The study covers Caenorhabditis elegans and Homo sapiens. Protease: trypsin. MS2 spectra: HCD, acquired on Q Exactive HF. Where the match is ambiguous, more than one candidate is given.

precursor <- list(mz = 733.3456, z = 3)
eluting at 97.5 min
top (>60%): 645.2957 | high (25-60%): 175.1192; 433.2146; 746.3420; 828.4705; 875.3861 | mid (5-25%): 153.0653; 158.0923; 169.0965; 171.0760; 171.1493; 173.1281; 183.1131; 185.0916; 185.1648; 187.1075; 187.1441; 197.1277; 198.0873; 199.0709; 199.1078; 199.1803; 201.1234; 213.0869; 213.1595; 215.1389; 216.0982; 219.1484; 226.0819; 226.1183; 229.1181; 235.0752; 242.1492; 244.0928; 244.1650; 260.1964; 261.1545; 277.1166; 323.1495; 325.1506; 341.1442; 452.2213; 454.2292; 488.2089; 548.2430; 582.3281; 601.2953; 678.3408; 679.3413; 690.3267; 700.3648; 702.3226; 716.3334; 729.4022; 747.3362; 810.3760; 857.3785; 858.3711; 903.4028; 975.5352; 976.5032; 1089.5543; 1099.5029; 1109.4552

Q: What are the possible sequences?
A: KPDQIFVFNSM(ox)ETPDNSGR
Confidence: high, 99%

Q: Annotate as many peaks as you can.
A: {"158.09": "y1-NH3+", "175.12": "y1+", "185.09": "int. PD-CO", "199.11": "int. TP", "213.09": "int. PD", "216.10": "int. DQ-CO", "226.12": "b4-H2O++", "235.08": "int. SM(ox)", "242.15": "int. QI", "244.09": "int. DQ", "323.15": "y6++", "341.14": "int. PDQ", "433.21": "y4+", "452.22": "b4-NH3+", "454.23": "int. PDQI", "548.24": "y5+", "582.33": "b5+", "601.30": "int. PDQIF", "645.30": "y6+", "700.36": "int. PDQIFV", "729.40": "b6+", "746.34": "y7+", "828.47": "b7+", "857.38": "y8-H2O+", "858.37": "y8-NH3+", "875.39": "y8+", "975.54": "b8+", "1089.55": "b9+", "1109.46": "y10+"}

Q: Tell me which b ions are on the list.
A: b5, b6, b7, b8 and b9.

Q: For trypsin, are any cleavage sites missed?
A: Zero missed sites.